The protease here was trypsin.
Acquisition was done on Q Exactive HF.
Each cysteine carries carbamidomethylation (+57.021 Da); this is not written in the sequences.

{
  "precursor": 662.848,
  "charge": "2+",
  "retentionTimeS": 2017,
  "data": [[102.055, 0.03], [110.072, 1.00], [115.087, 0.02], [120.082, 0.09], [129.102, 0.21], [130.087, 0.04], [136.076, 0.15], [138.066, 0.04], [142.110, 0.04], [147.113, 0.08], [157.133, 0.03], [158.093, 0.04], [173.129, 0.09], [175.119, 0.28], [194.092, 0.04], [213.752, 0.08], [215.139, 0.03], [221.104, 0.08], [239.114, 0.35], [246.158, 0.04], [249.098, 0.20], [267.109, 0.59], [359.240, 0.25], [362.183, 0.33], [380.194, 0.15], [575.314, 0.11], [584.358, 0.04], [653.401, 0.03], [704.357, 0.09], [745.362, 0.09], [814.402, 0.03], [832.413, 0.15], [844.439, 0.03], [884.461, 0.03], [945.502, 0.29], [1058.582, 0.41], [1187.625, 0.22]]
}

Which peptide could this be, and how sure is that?
1. HEILQETDAIR, probability 0.99

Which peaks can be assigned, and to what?
imm E at 102.055, imm H at 110.072, y1-NH3+ at 158.093, y1+ at 175.119, a2+ at 239.114, b2-H2O+ at 249.098, b2+ at 267.109, y3+ at 359.240, b3-H2O+ at 362.183, b3+ at 380.194, y5+ at 575.314, y6+ at 704.357, y7-H2O+ at 814.402, y7+ at 832.413, y8+ at 945.502, y9+ at 1058.582, y10+ at 1187.625

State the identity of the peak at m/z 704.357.
The signal at m/z 704.357 is annotated y6+: the last 6 residues (ETDAIR), charge 1+.